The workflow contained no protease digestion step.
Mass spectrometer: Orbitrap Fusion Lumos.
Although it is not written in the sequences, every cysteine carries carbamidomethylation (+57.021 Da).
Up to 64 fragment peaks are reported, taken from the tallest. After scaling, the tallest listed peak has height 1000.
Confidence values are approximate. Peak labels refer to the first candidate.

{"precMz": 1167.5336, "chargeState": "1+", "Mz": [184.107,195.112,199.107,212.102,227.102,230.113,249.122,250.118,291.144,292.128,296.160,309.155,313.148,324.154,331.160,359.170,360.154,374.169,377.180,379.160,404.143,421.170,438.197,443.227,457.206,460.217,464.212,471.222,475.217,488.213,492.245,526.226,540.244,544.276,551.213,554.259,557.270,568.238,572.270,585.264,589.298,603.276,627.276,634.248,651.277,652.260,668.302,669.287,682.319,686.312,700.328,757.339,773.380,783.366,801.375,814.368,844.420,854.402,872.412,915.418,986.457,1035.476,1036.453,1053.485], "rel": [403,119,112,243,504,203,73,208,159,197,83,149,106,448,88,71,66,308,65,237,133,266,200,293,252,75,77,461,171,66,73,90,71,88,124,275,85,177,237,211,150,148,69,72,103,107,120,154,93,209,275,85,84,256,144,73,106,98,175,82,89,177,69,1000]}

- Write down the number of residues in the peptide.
  A total of 10 residues.

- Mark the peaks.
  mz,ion
1053.485,y9
212.102,b2 +NP
309.155,b3 +P
438.197,b4 +E
585.264,b5 +F
686.312,b6 +T
814.368,b7 +Q
915.418,b8 +T
986.457,b9 +A
464.212,y4-H2O
1035.476,y9-H2O
1036.453,y9-NH3
568.238,b5-NH3
668.302,b6-H2O
669.287,b6-NH3
184.107,a2
557.270,a5
313.148,TQT-H2O internal
324.154,PPE internal
331.160,TQT internal
359.170,FTQ-H2O internal
374.169,PEF internal
377.180,FTQ internal
471.222,PPEF internal
475.217,PEFT internal
572.270,PPEFT internal
603.276,PEFTQ internal
700.328,PPEFTQ internal

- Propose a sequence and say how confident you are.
  NPPEFTQTAY
Estimated confidence: confident